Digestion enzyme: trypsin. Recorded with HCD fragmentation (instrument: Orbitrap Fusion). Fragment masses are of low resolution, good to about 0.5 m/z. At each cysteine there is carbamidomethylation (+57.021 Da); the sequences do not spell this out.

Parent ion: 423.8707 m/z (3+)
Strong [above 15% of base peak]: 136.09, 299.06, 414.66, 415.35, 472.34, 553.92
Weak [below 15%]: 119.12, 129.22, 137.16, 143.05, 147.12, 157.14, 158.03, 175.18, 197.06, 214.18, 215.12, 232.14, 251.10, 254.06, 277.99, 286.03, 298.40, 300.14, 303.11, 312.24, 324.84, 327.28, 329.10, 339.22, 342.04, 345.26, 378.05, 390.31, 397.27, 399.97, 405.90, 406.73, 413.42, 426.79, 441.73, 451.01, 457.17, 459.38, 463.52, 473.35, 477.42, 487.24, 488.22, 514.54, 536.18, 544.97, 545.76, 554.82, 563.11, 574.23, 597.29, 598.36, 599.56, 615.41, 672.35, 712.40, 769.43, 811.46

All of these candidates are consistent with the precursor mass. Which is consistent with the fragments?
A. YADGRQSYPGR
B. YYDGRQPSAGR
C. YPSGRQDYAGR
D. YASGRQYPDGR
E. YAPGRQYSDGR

Answer: B (YYDGRQPSAGR). Totals of matched b and y ions: 6 for A, 11 for B, 5 for C, 4 for D and 6 for E.

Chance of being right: 0.99
Interpreted peaks: [(136.09, "immonium Y"), (157.14, "y1-18"), (175.18, "y1"), (214.18, "y2-18"), (215.12, "y2-17"), (299.06, "a2 or y6-18^2"), (390.31, "y4"), (414.66, "y8^2"), (463.52, "y9-18^2"), (472.34, "y9^2"), (487.24, "y5"), (488.22, "y5+i"), (553.92, "y10^2"), (598.36, "y6-17"), (615.41, "y6")]